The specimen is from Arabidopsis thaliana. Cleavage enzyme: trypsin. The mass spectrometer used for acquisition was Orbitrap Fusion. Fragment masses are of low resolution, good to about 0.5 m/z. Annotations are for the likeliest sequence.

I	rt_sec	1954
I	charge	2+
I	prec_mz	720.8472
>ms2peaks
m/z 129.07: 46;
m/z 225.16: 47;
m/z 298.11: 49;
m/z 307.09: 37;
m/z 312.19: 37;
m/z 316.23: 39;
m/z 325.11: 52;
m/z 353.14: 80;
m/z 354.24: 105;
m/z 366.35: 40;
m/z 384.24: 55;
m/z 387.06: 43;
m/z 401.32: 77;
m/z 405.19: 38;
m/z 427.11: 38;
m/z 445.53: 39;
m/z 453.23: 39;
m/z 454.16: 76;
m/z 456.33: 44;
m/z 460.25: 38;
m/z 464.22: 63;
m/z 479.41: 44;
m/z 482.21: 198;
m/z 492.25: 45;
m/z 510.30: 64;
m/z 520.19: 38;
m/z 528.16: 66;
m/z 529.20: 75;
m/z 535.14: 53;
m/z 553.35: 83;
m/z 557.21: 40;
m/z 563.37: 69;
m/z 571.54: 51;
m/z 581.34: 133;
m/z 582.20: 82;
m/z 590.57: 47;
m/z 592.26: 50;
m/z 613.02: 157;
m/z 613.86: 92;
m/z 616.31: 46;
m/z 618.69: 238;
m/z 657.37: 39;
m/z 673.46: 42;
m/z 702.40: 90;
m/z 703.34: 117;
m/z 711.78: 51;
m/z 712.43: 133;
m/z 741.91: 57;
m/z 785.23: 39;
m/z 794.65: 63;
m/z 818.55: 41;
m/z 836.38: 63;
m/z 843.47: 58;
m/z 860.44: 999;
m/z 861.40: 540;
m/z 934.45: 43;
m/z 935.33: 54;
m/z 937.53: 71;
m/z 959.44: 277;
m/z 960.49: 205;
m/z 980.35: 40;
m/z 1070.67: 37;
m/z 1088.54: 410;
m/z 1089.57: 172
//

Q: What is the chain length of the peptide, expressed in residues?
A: It has 13 residues.

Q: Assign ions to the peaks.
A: 401.32 y3 +PER | 529.20 y4 +Q | 616.31 y5 +S | 860.44 y7 +PF | 959.44 y8 +V | 1088.54 y9 +E | 129.07 b2 +GA | 353.14 b4 +SH | 482.21 b5 +E | 581.34 b6 +V | 384.24 y3-17 | 843.47 y7-17 | 464.22 b5-18 | 325.11 a4 | 454.16 a5 | 553.35 a6 | 861.40 y7 13C | 960.49 y8 13C | 1089.57 y9 13C

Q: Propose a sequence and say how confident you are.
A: GASHEVPFSQPER
Match probability: 99%

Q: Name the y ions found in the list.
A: y3, y4, y5, y7, y8 and y9.

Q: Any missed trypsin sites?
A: None were missed.

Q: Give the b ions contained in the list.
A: b2, b4, b5 and b6.

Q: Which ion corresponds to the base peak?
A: Peak at m/z 860.44, assigned y7: the last 7 residues (PFSQPER), charge 1+.